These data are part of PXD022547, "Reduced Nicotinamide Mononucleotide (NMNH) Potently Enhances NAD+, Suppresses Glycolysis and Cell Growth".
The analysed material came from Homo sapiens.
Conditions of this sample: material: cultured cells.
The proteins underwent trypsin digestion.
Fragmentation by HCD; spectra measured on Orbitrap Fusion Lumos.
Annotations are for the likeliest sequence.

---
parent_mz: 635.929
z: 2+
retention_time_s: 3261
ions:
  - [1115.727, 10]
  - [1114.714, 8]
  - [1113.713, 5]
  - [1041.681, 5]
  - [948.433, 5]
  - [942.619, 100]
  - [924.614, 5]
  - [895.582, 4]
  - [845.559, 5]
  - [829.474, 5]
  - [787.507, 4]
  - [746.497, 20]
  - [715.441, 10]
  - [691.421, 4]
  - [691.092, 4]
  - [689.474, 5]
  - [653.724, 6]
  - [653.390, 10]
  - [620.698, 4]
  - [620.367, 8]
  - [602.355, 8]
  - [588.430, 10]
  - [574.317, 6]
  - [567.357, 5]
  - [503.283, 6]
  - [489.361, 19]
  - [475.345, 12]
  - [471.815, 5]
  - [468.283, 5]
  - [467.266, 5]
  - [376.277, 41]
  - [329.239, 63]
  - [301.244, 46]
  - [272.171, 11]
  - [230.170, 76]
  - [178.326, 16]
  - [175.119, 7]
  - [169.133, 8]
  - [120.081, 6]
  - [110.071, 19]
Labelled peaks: 376.277 -> y1 +K[+229.1629], 475.345 -> y2 +V, 588.430 -> y3 +L, 689.474 -> y4 +T, 746.497 -> y5 +G, 845.559 -> y6 +V, 942.619 -> y7 +P, 471.815 -> y7++, 329.239 -> b1 +[+229.1629]-V, 895.582 -> b7, 924.614 -> y7-H2O, 301.244 -> a1, 468.283 -> int. PVGTL, 230.170 -> intact tag
Rank 1: [+229.1629]-VPVGTLVK[+229.1629] [0.90]; alternatively [+229.1629]-VPLGSVIK[+229.1629] [0.05]
Modifications: a TMT 6/10/11-plex tag on the N-terminus and a TMT 6/10/11-plex tag on K8
Elemental formula: C54[13C]8H109N11[15N]2O14
Calculated mass: 1269.8426 Da
Bonds covered: 7 of 7
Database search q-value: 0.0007
Measured neutral mass: 1269.843 Da